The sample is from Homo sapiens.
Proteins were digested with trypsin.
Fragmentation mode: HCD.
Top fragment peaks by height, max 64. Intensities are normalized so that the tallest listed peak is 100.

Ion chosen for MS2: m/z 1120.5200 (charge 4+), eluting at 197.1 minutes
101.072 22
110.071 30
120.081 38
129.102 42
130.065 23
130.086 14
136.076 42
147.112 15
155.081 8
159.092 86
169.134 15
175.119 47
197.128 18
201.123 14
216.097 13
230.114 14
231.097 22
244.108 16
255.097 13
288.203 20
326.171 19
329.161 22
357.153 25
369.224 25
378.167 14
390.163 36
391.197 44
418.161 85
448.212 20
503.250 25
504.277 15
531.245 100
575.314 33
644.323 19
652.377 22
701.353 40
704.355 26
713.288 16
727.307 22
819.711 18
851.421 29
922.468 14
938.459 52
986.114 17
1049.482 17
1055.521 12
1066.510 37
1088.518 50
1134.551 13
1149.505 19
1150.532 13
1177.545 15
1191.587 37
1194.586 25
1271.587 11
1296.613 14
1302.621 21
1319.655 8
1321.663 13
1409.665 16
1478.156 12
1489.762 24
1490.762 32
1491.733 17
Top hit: QTGRPEM[Oxidation]VVGWYHSHPGFGC[Carbamidomethyl]WLSGVDINTQQSFEALSER
Confidence in the match: 90%
Elemental formula: C197H288N56O61S2
Precursor error: -2.0 ppm
Explained intensity: 36%
Protein: 26S proteasome non-ATPase regulatory subunit 14 (PSMD14, O00487)
Species: Homo sapiens
Neutral mass: 4478.051 Da
Order taken from the database: Q1-T2, G3-C20, W21-I27, N28-T29, S37-E38
Peak annotations: {"159.092": "imm(W)", "938.459": "y8", "175.119": "y1", "391.197": "y3", "136.076": "imm(Y)", "120.081": "imm(F)", "1066.510": "y9", "575.314": "y5", "110.071": "imm(H)", "851.421": "y7", "704.355": "y6", "1194.586": "y10", "101.072": "a1", "1049.482": "y9-NH3", "1409.665": "y12", "504.277": "y4", "1177.545": "y10-NH3", "230.114": "b2", "1150.532": "b20++"}